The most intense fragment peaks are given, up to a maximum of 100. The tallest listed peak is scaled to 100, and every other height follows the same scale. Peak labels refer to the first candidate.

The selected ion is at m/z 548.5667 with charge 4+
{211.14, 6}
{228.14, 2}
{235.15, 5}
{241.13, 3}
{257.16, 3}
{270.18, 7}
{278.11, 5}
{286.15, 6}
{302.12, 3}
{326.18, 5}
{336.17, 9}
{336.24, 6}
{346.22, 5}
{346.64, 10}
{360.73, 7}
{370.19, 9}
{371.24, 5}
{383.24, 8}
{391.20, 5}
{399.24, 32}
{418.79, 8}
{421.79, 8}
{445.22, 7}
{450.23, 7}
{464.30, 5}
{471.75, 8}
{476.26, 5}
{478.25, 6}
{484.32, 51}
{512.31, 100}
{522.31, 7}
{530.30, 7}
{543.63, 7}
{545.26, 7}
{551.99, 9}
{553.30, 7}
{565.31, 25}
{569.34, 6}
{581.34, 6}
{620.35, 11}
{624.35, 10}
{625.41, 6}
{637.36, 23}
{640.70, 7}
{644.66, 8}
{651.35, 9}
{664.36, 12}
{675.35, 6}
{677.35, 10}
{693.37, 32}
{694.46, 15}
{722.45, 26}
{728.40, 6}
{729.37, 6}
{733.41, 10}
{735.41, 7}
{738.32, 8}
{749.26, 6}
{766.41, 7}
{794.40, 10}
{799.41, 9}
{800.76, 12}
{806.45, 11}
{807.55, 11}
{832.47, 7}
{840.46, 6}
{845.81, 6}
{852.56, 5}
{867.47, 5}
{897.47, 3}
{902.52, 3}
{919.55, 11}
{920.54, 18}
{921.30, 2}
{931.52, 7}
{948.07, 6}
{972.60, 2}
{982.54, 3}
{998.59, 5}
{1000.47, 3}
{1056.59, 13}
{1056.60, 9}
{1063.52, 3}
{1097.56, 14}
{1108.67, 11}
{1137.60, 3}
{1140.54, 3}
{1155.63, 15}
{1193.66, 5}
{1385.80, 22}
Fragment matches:
| m/z | ion |
|---|---|
| 565.31 | y5 |
| 693.37 | y6 |
| 806.45 | y7 |
| 919.55 | y8 |
| 1056.60 | y9 |
| 1193.66 | y10 |
| 735.41 | y12++ |
| 840.46 | y14++ |
| 286.15 | b2 |
| 399.24 | b3 |
| 512.31 | b4 |
| 722.45 | b6 |
| 998.59 | b8 |
| 1385.80 | b11 |
| 257.16 | y2-NH3 |
| 476.26 | y4-H2O |
| 902.52 | y8-NH3 |
| 371.24 | a3 |
| 484.32 | a4 |
| 694.46 | a6 |
| 391.20 | internal-AGYV |
| 624.35 | internal-PLIYH |
Assignment: RELLPLIYHHLLQAGYVR
Confidence: high, 99%
PTMs: none
Calculated mass: 2190.2426 Da
Share of listed intensity explained: 44%
Bonds covered: 10 of 17
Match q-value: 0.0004
Protein: Treacle protein (Tcof1, O08784)
Protein's organism: Mus musculus
Order not fixed by the main ion series: R1-E2, P5-L6, I7-Y8, A14-R18

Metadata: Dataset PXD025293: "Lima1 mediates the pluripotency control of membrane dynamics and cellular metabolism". The sample material stems from Mus musculus. Recorded for this sample: treatment: proximity-dependent biotinylation of Lima1 interactors; extract: anti-biotin antibody enrichment of biotinylated peptides. The protein sample was treated with trypsin for digestion. Acquisition instrument: timsTOF Pro. Multiply charged fragments may be listed at their singly charged m/z, since the data were charge-deconvoluted.